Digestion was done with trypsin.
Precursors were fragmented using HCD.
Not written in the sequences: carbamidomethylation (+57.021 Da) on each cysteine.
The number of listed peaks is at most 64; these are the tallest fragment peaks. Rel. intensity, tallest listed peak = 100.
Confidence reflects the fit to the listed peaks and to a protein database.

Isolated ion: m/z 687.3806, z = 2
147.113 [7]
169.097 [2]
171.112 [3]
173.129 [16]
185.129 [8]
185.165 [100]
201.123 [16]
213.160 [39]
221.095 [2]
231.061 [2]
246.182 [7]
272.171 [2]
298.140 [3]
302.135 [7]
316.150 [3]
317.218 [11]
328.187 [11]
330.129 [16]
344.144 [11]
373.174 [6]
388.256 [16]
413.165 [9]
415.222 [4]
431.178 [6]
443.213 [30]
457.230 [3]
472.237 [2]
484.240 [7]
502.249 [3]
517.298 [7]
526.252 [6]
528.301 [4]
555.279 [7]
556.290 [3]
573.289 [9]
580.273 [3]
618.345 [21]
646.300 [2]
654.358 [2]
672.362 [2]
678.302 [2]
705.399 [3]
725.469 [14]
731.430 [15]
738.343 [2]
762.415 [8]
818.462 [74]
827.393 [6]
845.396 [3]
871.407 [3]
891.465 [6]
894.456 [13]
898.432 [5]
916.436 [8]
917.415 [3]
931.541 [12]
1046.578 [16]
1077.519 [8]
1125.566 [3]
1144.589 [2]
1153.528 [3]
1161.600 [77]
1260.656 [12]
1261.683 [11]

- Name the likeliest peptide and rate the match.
  #1 IVDDISITEAAVK: very high, 99%

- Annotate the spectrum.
  y1 147.113, int AV 171.112, int IS-CO 173.129, a2 185.165, int IS 201.123, b2 213.160, int DD 231.061, y2 246.182, int DIS-H2O 298.140, int TEA 302.135, int DIS 316.150, y3 317.218, b3 328.187, int VDD 330.129, int DDI 344.144, int TEAA 373.174, y4 388.256, int DDIS 431.178, b4 443.213, y5 517.298, y6 618.345, y7 731.430, y8 818.462, y9 931.541, y10 1046.578, y11 1161.600, y12 1260.656

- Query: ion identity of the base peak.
  The peak at m/z 185.165 belongs to a2, i.e. the first 2 residues (IV), charge 1+, minus CO.

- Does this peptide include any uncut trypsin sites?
  No missed sites.

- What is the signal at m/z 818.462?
  The identity of the m/z 818.462 peak is y8: the last 8 residues (SITEAAVK), charge 1+.